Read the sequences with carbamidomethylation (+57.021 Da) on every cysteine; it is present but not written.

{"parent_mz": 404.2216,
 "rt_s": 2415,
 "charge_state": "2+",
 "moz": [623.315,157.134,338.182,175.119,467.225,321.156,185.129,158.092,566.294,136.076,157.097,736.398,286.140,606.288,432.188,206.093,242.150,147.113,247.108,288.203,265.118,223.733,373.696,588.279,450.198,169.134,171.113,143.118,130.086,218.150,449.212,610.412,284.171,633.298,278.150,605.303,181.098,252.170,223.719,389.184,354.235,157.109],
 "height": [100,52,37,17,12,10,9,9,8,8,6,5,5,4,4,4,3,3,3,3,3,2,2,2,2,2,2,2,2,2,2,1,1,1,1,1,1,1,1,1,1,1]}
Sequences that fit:
1. ALGVEYR (99%)
Mods: none
Precursor mass error: -0.0 ppm
Matched intensity: 88%
Backbone bonds with an ion: 6 of 6
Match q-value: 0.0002
Protein match: dihydrolipoyl dehydrogenase (KK1_025543, A0A151SCV7)
Position in protein: 403-409
Observed mass: 806.429 Da
Residues the ladder does not order: none
Fragment ions:
y1+: 175.119
y2+: 338.182
y3+: 467.225
y4+: 566.294
y5+: 623.315
y6+: 736.398
b2+: 185.129
b3+: 242.150
y1-H2O+: 157.109
y1-NH3+: 158.092
y2-NH3+: 321.156
y3-H2O+: 449.212
y3-NH3+: 450.198
y5-H2O+: 605.303
y5-NH3+: 606.288
a2+: 157.134
LG-CO internal: 143.118
GV internal: 157.097
LG internal: 171.113
GVE internal: 286.140
immonium Y: 136.076

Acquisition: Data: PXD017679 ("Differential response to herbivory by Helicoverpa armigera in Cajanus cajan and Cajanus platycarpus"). Sample origin: Cajanus cajan. Conditions of this sample: material: leaf. Proteolysis was carried out with trypsin. The measurements were made on Q Exactive HF.